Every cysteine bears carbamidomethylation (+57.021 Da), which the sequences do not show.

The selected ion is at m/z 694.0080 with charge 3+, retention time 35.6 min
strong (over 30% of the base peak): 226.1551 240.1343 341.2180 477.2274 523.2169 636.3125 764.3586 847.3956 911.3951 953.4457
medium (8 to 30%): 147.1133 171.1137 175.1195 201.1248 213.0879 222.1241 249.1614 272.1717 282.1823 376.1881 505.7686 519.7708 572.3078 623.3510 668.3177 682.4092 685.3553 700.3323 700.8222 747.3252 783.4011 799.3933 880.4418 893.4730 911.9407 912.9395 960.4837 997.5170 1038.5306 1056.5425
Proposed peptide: EKPKPTPDYLM[Oxidation]QLM[Oxidation]NDK
Probability correct: 0.99
Modified residues: oxidation on M11 and oxidation on M14; Formula: C90H146N22O30S2; Monoisotopic mass: 2079.0017 Da; Precursor mass error: +0.2 ppm; Matched intensity: 56%; Organism: Homo sapiens; Residues whose order the peaks leave open: E1-K2, P3-D8, N15-D16
Fragment ions:
  147.1133 y1
  376.1881 y3
  523.2169 y4
  636.3125 y5
  764.3586 y6
  911.3951 y7
  911.9407 y15²⁺
  893.4730 b8
  1056.5425 b9
  572.3078 y5-CH4SO
  747.3252 y6-NH3
  847.3956 y7-CH4SO
  960.4837 y8-CH4SO
  240.1343 b2-H2O
  1038.5306 b9-H2O
  519.7708 b9-H2O²⁺
  213.0879 int PD
  226.1551 int KP

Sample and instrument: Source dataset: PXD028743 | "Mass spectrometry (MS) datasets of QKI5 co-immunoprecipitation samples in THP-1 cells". Sample: Homo sapiens. The peptides come from proteins digested with trypsin. Acquisition details: instrument Q Exactive, fragmentation HCD.